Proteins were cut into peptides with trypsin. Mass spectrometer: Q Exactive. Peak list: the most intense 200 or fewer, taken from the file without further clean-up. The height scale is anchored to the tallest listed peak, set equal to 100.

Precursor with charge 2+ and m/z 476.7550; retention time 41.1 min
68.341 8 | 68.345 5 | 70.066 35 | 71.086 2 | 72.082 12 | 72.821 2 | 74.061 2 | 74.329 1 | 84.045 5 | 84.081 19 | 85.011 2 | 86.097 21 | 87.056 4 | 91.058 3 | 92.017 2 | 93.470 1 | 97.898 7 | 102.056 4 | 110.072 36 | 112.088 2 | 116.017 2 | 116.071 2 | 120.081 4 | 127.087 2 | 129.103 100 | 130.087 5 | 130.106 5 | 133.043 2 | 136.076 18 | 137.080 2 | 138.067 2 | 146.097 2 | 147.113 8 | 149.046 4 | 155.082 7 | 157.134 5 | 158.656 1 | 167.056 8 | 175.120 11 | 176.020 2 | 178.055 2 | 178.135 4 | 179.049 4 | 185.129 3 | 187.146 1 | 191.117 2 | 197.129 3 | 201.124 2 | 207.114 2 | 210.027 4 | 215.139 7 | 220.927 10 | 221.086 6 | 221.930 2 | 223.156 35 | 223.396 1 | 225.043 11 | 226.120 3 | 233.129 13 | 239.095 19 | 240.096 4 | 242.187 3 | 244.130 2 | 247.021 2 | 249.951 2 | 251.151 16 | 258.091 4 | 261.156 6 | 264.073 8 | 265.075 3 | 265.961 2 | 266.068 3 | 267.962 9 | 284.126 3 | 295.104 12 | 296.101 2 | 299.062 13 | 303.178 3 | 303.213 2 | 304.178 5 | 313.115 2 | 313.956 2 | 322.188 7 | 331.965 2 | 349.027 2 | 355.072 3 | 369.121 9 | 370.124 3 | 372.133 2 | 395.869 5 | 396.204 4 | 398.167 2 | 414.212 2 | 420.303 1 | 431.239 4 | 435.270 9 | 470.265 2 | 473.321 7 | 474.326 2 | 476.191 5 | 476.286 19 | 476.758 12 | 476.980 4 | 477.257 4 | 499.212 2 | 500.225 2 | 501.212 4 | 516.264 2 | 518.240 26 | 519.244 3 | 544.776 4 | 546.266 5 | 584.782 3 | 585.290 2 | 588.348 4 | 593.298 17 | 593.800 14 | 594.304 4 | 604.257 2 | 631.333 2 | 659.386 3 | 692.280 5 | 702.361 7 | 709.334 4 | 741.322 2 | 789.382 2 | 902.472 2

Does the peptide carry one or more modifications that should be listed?
Yes. What should be reported: carbamidomethylation on C6.

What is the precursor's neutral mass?
951.495 Da. Working: subtract the proton mass 1.00728 from the m/z, then multiply by 2.

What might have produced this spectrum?
1. HIAIPC[+57.0215]NK - 98%

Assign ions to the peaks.
| m/z | ion |
|---|---|
| 129.103 | y1-H2O |
| 110.072 | immonium H |
| 223.156 | a2 |
| 70.066 | immonium P |
| 518.240 | y4 |
| 86.097 | immonium L/I |
| 84.081 | immonium K-NH3 |
| 251.151 | b2 |
| 476.758 | precursor^2+ |
| 435.270 | b4 |
| 147.113 | y1 |
| 702.361 | y6 |
| 322.188 | b3 |
| 261.156 | y2 |
| 130.106 | y1-H2O isotope |
| 130.087 | y1-NH3 |
| 304.178 | b3-H2O |
| 87.056 | immonium N |
| 501.212 | y4-NH3 |
| 477.257 | precursor^2+ isotope |
| 519.244 | y4 isotope |
| 244.130 | y2-NH3 |
| 372.133 | int(PC[+57.0215]N) |
| 133.043 | immonium C(cam) |
Probable co-eluting peptide: LKPGENEADGLKR (3+), giving y1 175.120, b2 242.187, y2 303.213, y4 473.321, y5 588.348, y6 659.386, y8 902.472